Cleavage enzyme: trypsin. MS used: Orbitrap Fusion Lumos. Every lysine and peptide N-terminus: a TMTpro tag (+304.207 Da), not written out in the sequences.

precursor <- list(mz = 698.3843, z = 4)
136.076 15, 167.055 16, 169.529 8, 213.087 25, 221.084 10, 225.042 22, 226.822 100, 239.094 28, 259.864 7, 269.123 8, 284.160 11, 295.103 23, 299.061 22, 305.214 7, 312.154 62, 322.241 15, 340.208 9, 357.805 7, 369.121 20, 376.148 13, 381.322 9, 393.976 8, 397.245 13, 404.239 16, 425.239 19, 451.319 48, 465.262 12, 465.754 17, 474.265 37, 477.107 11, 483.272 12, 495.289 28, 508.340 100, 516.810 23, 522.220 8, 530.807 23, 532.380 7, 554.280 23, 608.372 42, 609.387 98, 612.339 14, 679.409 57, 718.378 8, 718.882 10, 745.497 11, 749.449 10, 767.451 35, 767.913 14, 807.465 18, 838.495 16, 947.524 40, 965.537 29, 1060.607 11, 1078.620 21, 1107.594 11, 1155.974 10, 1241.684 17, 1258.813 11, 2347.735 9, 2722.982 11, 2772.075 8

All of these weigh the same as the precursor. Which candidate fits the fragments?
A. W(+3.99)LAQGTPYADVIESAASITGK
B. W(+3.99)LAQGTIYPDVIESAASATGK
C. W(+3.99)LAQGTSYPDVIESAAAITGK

W(+3.99)LAQGTIYPDVIESAASATGK, labeled B. Number of matched b and y ions: 8 for A, 12 for B and 8 for C.

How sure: strong
Labelled peaks: [(451.32, "y1"), (508.34, "y2"), (609.39, "y3"), (767.45, "y5"), (838.50, "y6"), (495.29, "b1"), (608.37, "b2"), (679.41, "b3"), (807.47, "b4"), (965.54, "b6"), (1078.62, "b7"), (1241.68, "b8"), (749.45, "y5-18"), (1107.59, "y9-18"), (718.38, "y12-17^2+"), (947.52, "b6-18"), (1060.61, "b7-18"), (213.09, "PD internal"), (312.15, "PDV internal"), (376.15, "YPD internal"), (425.24, "PDVI internal"), (554.28, "PDVIE internal"), (136.08, "immonium Y"), (305.21, "tag ion"), (718.88, "y12-17^2+ isotope")]